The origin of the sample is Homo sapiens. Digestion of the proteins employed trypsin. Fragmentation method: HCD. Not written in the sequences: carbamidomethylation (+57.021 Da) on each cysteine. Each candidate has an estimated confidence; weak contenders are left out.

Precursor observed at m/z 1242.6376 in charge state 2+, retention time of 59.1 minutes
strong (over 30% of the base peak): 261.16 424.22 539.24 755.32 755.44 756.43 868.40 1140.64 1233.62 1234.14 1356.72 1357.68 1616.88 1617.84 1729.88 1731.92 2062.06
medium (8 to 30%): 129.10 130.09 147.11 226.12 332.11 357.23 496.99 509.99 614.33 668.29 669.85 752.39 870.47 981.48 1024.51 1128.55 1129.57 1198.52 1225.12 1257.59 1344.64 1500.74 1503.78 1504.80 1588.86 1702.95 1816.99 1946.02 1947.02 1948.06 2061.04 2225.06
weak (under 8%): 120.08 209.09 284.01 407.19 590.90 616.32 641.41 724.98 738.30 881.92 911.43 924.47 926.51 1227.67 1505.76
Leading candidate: RLSIGLDNGTISEFILSEDYNK
Estimated confidence: confident
Also possible: n/a
Mods: none; Formula: C109H174N28O38; Calculated monoisotopic mass: 2483.2544 Da; Mass error: +2.5 ppm; Matched intensity: 70%; Bonds covered: 14 of 21; Residues whose order the peaks leave open: R1-S3, I4-D7, N8-G9, T10-I11
Peak labels: y1 147.11 | y2 261.16 | y3 424.22 | y4 539.24 | y5 668.29 | y6 755.32 | y7 868.40 | y8 981.48 | y9 1128.55 | y10 1257.59 | y11 1344.64 | b3 357.23 | b7 755.44 | b9 926.51 | b11 1140.64 | b12 1227.67 | b12²⁺ 614.33 | b13 1356.72 | b14 1503.78 | b14²⁺ 752.39 | b15 1616.88 | b17 1816.99 | b18 1946.02 | b19 2061.04 | y1-H2O 129.10 | y1-NH3 130.09 | y3-NH3 407.19 | y6-NH3 738.30 | b13-H2O²⁺ 669.85 | a15 1588.86 | precursor-H2O²⁺ 1233.62 | precursor-NH3²⁺ 1234.14 | int. SED 332.11 | immonium F 120.08 | b14 iso1 1504.80 | b18 iso1 1947.02 | b19 iso1 2062.06